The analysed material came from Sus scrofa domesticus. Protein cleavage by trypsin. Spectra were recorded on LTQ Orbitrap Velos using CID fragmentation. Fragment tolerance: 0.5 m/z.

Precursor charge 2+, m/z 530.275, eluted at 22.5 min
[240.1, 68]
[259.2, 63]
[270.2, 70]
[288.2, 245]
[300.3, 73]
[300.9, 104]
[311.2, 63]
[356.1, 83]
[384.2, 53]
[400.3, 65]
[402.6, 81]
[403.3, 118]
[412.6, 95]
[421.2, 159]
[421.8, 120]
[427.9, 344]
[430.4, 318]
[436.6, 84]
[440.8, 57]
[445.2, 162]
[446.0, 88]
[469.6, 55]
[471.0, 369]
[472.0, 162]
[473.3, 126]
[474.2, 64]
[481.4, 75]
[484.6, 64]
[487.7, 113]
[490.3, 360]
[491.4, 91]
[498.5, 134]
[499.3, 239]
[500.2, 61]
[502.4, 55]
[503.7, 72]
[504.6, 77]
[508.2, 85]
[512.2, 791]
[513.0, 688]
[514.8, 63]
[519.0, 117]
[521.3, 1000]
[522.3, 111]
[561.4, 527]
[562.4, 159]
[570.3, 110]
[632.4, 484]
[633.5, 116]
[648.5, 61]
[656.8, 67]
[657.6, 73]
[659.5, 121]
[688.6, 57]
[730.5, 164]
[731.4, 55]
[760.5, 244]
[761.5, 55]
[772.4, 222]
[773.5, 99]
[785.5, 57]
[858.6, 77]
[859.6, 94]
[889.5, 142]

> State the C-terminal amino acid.
R, arginine.

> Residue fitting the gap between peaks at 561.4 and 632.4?
With a residue mass of 71.0, alanine (A) matches the gap of 71.0.

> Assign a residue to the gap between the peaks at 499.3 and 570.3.
Observed difference: 71.0. Matching residue: alanine (A). Residue mass: 71.0.

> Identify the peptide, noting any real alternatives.
* VAEQAASDLR [99%]

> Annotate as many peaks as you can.
y2 (288.2); y3 (403.3); y4 (490.3); y5 (561.4); y6 (632.4); y7 (760.5); y8 (889.5); b3 (300.3); b5 (499.3); b6 (570.3); b8 (772.4); y2-H2O (270.2); b5-H2O (481.4); a4 (400.3); precursor-H2O²⁺ (521.3); y4 isotope (491.4); b5 isotope (500.2); y5 isotope (562.4); y6 isotope (633.5); y7 isotope (761.5); b8 isotope (773.5)

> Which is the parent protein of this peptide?
Myosin heavy chain 14 (MYH14, A0A8D1YSS1), residues 1595 to 1604; the same sequence is also encoded elsewhere (other genes: 3).

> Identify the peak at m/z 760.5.
m/z 760.5 represents y7, namely the last 7 residues (QAASDLR), charge 1+.

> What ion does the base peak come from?
m/z 521.3 = precursor-H2O²⁺; the whole peptide after loss of water.

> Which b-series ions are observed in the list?
b3, b5, b6 and b8.